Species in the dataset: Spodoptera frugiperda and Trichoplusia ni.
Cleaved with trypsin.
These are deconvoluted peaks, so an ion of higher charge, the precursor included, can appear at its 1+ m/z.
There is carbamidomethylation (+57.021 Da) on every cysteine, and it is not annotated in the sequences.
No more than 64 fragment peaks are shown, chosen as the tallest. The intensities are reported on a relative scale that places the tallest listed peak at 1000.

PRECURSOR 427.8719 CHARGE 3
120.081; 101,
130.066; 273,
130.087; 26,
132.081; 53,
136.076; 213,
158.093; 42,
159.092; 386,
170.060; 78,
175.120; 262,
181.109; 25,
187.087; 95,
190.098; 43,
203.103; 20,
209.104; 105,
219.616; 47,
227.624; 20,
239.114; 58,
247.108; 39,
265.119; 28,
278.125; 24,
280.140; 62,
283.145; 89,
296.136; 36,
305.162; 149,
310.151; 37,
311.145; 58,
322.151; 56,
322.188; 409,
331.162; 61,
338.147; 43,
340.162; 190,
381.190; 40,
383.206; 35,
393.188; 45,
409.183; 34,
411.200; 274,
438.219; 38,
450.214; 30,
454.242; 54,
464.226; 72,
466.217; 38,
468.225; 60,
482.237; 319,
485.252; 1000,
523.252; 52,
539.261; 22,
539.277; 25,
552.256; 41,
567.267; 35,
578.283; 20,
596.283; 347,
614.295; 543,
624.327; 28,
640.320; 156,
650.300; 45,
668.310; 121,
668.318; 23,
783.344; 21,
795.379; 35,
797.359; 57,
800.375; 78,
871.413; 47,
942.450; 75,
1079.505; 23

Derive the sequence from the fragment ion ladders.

Since the precursor at m/z 427.8719 has charge 3+, its neutral mass is 1280.594 Da.

Series: y; read from: C-terminus; start: water plus a proton (19.018):
y1 175.120: +156.102 = R
y2 322.188: +147.068 = F
y3 485.252: +163.064 = Y
y4 614.295: +129.043 = E
y5 800.375: +186.080 = W
y6 871.413: +71.038 = A
y7 942.450: +71.037 = A
y8 1079.505: +137.055 = H
Step from the final y ion to the whole peptide (MH+): 202.10 = perhaps A + M, or T + T (order unknown)

b series, reading in from the N-terminus, initial value a proton (1.007):
b2 203.103: +202.096 = perhaps A + M, or T + T (order unknown)
b3 340.162: +137.059 = H
b4 411.200: +71.038 = A
b5 482.237: +71.037 = A
b6 668.318: +186.081 = W
b7 797.359: +129.041 = E
What remains between the final b ion and the whole peptide (MH+, less water)? 466.23 = a gap that this step does not resolve

Partial sequence: (202.096 Da)HAAWEYFR.

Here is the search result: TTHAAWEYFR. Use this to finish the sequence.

202.096 Da is TT, whose residues add up to 202.095.
Its calculated mass is 1280.594 Da, and the precursor gives 1280.594.

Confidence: confident, 99%
Peak labels:
| m/z | ion |
|---|---|
| 120.081 | immonium F |
| 136.076 | immonium Y |
| 158.093 | y1-NH3 |
| 159.092 | immonium W |
| 175.120 | y1 |
| 181.109 | int. HA-CO |
| 203.103 | b2 |
| 209.104 | int. HA |
| 239.114 | int. TH |
| 280.140 | int. HAA |
| 305.162 | y2-NH3 |
| 310.151 | int. THA |
| 322.151 | b3-H2O |
| 322.188 | y2 |
| 340.162 | b3 |
| 381.190 | int. THAA |
| 383.206 | a4 |
| 393.188 | b4-H2O |
| 411.200 | b4 |
| 454.242 | a5 |
| 464.226 | b5-H2O |
| 468.225 | y3-NH3 |
| 482.237 | b5 |
| 485.252 | y3 |
| 596.283 | y4-H2O |
| 614.295 | y4 |
| 640.320 | a6 |
| 650.300 | b6-H2O |
| 668.318 | b6 |
| 783.344 | y5-NH3 |
| 797.359 | b7 |
| 800.375 | y5 |
| 871.413 | y6 |
| 942.450 | y7 |
| 1079.505 | y8 |